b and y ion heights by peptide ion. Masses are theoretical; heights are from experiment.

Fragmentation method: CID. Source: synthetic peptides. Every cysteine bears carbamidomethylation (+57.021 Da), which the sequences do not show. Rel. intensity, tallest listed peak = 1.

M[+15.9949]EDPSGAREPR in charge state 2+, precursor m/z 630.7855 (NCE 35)
435.233	1.00 y8^2
272.172	0.34 y2
989.399	0.22 b9
492.746	0.07 y9^2
392.112	0.02 b3
869.459	0.02 y8

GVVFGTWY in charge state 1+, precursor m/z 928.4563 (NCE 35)
747.382	1.00 b7
673.298	0.46 y5
561.303	0.21 b6
772.366	0.21 y6
368.160	0.05 y2
526.230	0.05 y4
469.208	0.03 y3
460.255	0.02 b5

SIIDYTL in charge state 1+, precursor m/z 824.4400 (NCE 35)
693.345	1.00 b6
592.298	0.72 b5
624.324	0.19 y5
429.234	0.13 b4
511.240	0.08 y4
396.213	0.06 y3
314.207	0.01 b3

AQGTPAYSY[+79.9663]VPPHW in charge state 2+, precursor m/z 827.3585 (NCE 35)
536.262	1.00 y4
1118.455	0.71 b10
1296.545	0.69 y10
648.776	0.24 y10^2
965.392	0.24 y7
727.811	0.22 y12^2
1128.455	0.19 y8
358.172	0.11 b4
635.330	0.11 y5
342.156	0.10 y2
689.325	0.09 b7
791.840	0.08 y13^2
699.300	0.07 y11^2
725.314	0.06 b13^2
878.360	0.06 y6
1454.614	0.06 y12
1215.508	0.04 b11
439.209	0.03 y3
1199.492	0.03 y9
526.262	0.02 b6
600.250	0.02 y9^2
1397.593	0.02 y11
483.199	0.01 y7^2
564.731	0.01 y8^2
1312.561	0.01 b12

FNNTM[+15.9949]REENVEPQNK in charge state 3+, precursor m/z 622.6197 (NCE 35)
802.870	1.00 y13^2
486.267	0.80 y4
745.849	0.36 y12^2
690.796	0.26 b11^2
714.378	0.26 y6
615.310	0.25 y5
828.421	0.25 y7
859.892	0.25 y14^2
519.719	0.19 b8^2
695.325	0.19 y11^2
262.119	0.17 b2
576.741	0.17 b9^2
261.156	0.06 y2
455.198	0.05 b7^2
957.464	0.05 y8
357.693	0.04 y6^2
414.714	0.04 y7^2
543.757	0.04 y9^2
909.388	0.04 b7
1038.431	0.04 b8
477.209	0.03 b4
479.235	0.03 y8^2
626.275	0.03 b10^2
376.162	0.02 b3
389.214	0.02 y3
780.346	0.02 b6
1152.474	0.02 b9
1251.542	0.02 b10
1380.585	0.02 b11
243.637	0.01 y4^2

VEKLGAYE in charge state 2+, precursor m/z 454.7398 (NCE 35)
680.361	1.00 y6
229.118	0.33 b2
809.404	0.24 y7
761.419	0.21 b7
311.124	0.16 y2
552.266	0.13 y5
598.356	0.11 b6
148.060	0.09 y1
470.297	0.05 b4
357.213	0.04 b3
381.213	0.04 b7^2
439.182	0.04 y4
527.319	0.03 b5
235.652	0.02 b4^2
382.161	0.02 y3
405.206	0.02 y7^2

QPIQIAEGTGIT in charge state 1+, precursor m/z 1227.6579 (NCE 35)
1108.600	1.00 b11
938.494	0.18 b9
995.516	0.16 b10
780.425	0.13 b7
648.320	0.10 y7
580.345	0.09 b5
651.382	0.08 b6
837.446	0.08 b8
889.463	0.07 y9
577.283	0.04 y6
467.261	0.03 b4
761.404	0.02 y8
1002.547	0.02 y10
1099.599	0.01 y11